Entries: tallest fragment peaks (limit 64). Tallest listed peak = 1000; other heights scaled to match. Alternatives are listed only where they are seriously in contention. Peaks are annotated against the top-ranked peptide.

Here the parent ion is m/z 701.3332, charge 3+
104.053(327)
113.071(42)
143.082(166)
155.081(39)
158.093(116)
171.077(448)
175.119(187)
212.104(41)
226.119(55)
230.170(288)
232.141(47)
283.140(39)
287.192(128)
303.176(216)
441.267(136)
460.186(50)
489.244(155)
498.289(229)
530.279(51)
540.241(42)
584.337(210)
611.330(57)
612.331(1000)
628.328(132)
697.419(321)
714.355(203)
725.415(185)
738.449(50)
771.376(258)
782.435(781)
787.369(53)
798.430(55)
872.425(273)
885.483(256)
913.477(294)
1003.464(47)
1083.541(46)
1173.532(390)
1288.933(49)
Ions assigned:
imm. M 104.053
internal-PG 155.081
y1-NH3 158.093
y1 175.119
internal-PGG 212.104
internal-PQ 226.119
intact tag 230.170
y2 232.141
internal-GPQ 283.140
b1 287.192
y3 303.176
b3 441.267
internal-PGM(+15.99)TG 460.186
y5 489.244
b4 498.289
internal-PQGEAG 540.241
a5 584.337
b5 612.331
a6 697.419
y7 714.355
b6 725.415
y8 771.376
b7 782.435
y9 872.425
b10 1083.541
y12 1173.532
Candidate peptides:
  (+229.16)-GPGGNIGM(+15.99)PGM(+15.99)TGPQGEAGR (90%)
  (+229.16)-GPGGNIGM(+15.99)P(+15.99)GMTGPQGEAGR (5%)
Formula: C82[13C]4H141N26[15N]O30S2 | Calculated monoisotopic mass: 2100.9884 Da | Matched intensity: 77% | Backbone bonds with an ion: 15 of 19 | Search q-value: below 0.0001 | Protein: Collagen alpha-2(I) chain isoform X1 (col1a2, Q6IQX2) | Protein's organism: Danio rerio | Order not fixed by the main ion series: P2-G3, P9-G10, P14-Q15, G16-E17

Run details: Species sampled: Danio rerio. Tissue homogenized in urea/thiourea/CHAPS/TEAB; TCEP reduction, iodoacetamide alkylation, overnight trypsin digestion; TMT-6plex labelling and pooling; nanoLC gradient 5–95% acetonitrile, data-dependent acquisition on Q Exactive. Experimental condition: material: testis; time: 21 days exposure. Peptides were produced with trypsin as the protease. For these measurements the instrument was Q Exactive.